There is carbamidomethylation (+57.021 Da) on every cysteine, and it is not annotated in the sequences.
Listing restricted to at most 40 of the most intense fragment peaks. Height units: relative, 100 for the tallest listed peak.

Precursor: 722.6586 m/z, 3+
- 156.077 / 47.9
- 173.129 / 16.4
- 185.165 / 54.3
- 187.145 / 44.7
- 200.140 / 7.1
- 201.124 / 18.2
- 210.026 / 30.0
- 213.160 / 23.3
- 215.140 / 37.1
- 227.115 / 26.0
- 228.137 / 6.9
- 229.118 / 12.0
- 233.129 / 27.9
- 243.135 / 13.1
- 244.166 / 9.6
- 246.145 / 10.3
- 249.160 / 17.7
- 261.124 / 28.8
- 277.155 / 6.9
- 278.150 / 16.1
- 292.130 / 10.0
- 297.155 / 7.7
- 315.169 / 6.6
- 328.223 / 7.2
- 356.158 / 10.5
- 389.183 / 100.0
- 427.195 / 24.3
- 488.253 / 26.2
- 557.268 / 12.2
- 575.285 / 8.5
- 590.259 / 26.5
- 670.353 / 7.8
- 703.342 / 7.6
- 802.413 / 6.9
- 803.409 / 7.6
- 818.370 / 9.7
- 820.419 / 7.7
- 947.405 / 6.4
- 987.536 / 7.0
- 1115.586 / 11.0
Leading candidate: YIENDVEADGLEDLYAEAH
Chance of being right: 90%
Modified residues: none
Monoisotopic mass: 2164.9437 Da
Precursor mass error: +4.7 ppm
Matched intensity: 24%
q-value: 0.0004
Cleavage: one end was not made by the enzyme
Order taken from the database: Y1-I2, E3-L11
Peak identities:
y1 156.08
y2 227.12
y3 356.16
y4 427.20
y5 590.26
y6 703.34
y7 818.37
y8 947.41
b2 277.16
a2 249.16

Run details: Biological source: Sordaria macrospora. Recorded for this sample: material: mycelium, biotin affinity-enriched proteins; medium: Biomalt maize medium. The proteins were cleaved with trypsin. Acquired on Q Exactive HF. Peaks come from MaxQuant's processed lists, in which most multiply charged fragments are given as 1+.